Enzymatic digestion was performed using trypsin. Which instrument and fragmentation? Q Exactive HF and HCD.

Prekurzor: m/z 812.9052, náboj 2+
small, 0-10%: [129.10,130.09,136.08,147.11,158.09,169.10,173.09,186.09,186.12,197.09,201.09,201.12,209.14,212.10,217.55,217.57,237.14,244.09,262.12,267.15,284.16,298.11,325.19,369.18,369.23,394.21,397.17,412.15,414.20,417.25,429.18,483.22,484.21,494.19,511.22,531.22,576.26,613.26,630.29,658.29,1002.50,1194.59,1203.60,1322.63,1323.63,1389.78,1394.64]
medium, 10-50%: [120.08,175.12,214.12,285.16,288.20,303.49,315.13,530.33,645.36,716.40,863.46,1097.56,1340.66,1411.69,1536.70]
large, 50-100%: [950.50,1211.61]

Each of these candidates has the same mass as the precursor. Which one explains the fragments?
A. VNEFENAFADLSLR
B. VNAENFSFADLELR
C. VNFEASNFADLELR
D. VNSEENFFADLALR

B = VNAENFSFADLELR. b and y ions with a match: 4 for A, 15 for B, 9 for C and 4 for D.

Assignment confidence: very high, 99%
Interpreted peaks: 120.08 -> F immonium; 158.09 -> y1-NH3; 173.09 -> int. AE-CO; 175.12 -> y1; 186.09 -> int. NA; 186.12 -> a2; 197.09 -> b2-NH3; 201.09 -> int. AE; 214.12 -> b2; 244.09 -> int. EN; 262.12 -> int. NF; 267.15 -> b3-H2O; 285.16 -> b3; 288.20 -> y2; 315.13 -> int. NAE; 397.17 -> b4-NH3; 414.20 -> b4; 417.25 -> y3; 429.18 -> int. NAEN; 511.22 -> b5-NH3; 530.33 -> y4; 645.36 -> y5; 716.40 -> y6; 863.46 -> y7; 950.50 -> y8; 1097.56 -> y9; 1194.59 -> y10-NH3; 1211.61 -> y10; 1322.63 -> y11-H2O; 1323.63 -> y11-NH3; 1340.66 -> y11; 1411.69 -> y12